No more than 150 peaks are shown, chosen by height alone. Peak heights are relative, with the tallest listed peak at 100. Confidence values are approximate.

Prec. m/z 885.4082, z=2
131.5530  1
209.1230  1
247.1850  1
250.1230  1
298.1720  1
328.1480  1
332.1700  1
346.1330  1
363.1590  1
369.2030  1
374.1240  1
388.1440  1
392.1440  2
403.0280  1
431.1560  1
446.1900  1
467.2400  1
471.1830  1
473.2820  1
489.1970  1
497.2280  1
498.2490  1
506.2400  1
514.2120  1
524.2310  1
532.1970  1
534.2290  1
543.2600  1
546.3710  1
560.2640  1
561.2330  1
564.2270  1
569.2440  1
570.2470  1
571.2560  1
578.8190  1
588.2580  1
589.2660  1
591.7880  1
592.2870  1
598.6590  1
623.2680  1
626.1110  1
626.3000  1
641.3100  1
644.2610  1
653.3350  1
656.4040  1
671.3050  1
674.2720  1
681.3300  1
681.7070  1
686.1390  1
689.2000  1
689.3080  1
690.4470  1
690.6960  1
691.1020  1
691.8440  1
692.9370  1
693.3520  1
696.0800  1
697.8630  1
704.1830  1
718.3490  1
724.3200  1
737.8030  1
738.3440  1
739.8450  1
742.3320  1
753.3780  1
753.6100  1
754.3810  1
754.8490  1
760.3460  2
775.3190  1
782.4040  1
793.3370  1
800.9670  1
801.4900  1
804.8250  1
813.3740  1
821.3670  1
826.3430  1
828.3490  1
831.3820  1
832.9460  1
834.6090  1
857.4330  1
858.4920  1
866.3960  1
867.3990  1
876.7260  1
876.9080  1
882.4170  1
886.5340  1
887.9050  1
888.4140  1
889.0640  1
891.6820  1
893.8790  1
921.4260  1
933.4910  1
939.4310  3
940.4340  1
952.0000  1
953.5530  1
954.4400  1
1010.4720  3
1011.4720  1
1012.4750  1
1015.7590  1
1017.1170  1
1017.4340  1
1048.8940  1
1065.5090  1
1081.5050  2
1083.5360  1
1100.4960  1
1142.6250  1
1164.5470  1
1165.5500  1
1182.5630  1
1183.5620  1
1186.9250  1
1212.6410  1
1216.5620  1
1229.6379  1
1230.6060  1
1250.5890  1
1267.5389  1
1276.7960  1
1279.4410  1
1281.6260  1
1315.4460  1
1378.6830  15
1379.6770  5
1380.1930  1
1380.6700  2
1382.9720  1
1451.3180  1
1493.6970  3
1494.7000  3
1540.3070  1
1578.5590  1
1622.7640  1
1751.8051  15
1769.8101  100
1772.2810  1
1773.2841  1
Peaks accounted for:
* 753.3780 = y6
* 882.4170 = y7 +E
* 939.4310 = y8 +G
* 1010.4720 = y9 +A
* 1081.5050 = y10 +A
* 1182.5630 = y11 +T
* 591.7880 = y11(2+)
* 1281.6260 = y12 +V
* 641.3100 = y12(2+)
* 1378.6830 = y13 +P
* 1493.6970 = y14 +D
* 392.1440 = b3 +EFD
* 489.1970 = b4 +P
* 588.2580 = b5 +V
* 689.3080 = b6 +T
* 760.3460 = b7 +A
* 831.3820 = b8 +A
* 1017.4340 = b10 +GE
* 754.8490 = b14(2+)
* 921.4260 = y8-H2O
* 497.2280 = y9-NH3(2+)
* 1164.5470 = y11-H2O
* 681.3300 = y13-NH3(2+)
* 738.3440 = y14-H2O(2+)
* 1622.7640 = y15-H2O
* 471.1830 = b4-H2O
* 671.3050 = b6-H2O
* 742.3320 = b7-H2O
* 813.3740 = b8-H2O
* 1100.4960 = b11-H2O
* 560.2640 = a5
* 876.9080 = precursor-NH3(2+)
* 1769.8101 = precursor
* 298.1720 = internal-PVT
* 589.2660 = b5+i
* 754.3810 = y6+i
* 940.4340 = y8+i
* 1011.4720 = y9+i
* 1012.4750 = y9+2i
* 1165.5500 = y11-H2O+i
* 1183.5620 = y11+i
* 1379.6770 = y13+i
* 1380.6700 = y13+2i
* 1494.7000 = y14+i
Match: EFDPVTAAGETFDKDK
Conf.: fairly high, 90%
Mods: none | Theoretical neutral mass: 1768.8156 Da | Explained intensity: 80% | Bond coverage: 10 of 15 | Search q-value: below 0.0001 | From protein: Phosphatidylinositol transfer protein SFH5 (PDIGIT_LOCUS13756, A0A9W4UQR0) | Location: 172-187 | Protein's organism: Periconia digitata | Stretches of unproven order: E1-F2, T11-K14, D15-K16

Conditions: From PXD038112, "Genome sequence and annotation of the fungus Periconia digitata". The sample was obtained from Periconia digitata. Peptides were generated by digestion with trypsin. These spectra were measured on timsTOF Pro.